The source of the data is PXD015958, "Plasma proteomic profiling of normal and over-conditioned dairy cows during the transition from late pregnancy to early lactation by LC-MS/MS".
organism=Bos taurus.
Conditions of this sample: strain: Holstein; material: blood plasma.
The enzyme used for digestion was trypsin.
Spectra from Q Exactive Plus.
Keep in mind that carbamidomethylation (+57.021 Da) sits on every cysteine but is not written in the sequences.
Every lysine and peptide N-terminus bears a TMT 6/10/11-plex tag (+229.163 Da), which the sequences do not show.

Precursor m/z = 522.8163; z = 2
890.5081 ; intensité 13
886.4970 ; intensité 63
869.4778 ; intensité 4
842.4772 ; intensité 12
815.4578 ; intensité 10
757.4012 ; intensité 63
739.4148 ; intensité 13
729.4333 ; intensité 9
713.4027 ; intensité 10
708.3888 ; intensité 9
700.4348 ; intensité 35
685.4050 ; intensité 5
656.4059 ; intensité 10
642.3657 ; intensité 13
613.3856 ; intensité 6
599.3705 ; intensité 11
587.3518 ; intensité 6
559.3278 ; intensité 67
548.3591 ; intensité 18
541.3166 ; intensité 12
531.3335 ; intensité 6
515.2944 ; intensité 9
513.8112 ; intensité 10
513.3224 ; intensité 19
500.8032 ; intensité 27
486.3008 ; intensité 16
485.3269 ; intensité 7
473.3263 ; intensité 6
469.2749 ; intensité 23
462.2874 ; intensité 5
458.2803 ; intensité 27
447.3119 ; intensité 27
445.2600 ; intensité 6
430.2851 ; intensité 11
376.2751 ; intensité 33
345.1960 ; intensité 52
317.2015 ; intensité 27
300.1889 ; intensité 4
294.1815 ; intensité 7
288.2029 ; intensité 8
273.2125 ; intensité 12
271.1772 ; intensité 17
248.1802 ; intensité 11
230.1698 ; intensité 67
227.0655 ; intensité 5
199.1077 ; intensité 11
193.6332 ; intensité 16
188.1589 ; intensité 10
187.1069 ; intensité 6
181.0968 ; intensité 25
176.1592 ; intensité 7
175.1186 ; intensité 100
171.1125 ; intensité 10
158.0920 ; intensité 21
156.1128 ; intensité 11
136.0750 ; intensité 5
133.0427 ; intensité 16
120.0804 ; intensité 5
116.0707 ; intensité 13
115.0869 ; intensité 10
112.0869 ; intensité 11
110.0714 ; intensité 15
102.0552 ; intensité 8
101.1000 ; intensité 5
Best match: DITPTLR (0.95)
Molecular formula: C43[13C]4H82N11[15N]O14 | Calculated monoisotopic mass: 1043.6178 Da | Error: +0.2 ppm | Bonds covered: 5 of 6 | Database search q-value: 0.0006 | Protein match: Haptoglobin (HP, Q2TBU0) | Taxon: Bos taurus | Observed mass: 1043.618 Da
Fragment ions:
- 112.09: imm(R-17)
- 158.09: y1-17
- 171.11: int(TP-28)
- 175.12: y1
- 181.10: int(TP-18)
- 199.11: int(TP)
- 230.17: tag ion
- 271.18: y2-17
- 288.20: y2
- 294.18: y5^2
- 317.20: a1
- 345.20: b1
- 430.29: a2
- 458.28: b2
- 469.27: y4-17
- 486.30: y4
- 513.81: prec-18^2
- 531.33: a3
- 541.32: b3-18
- 559.33: b3
- 587.35: y5
- 700.43: y6
- 739.41: b5-18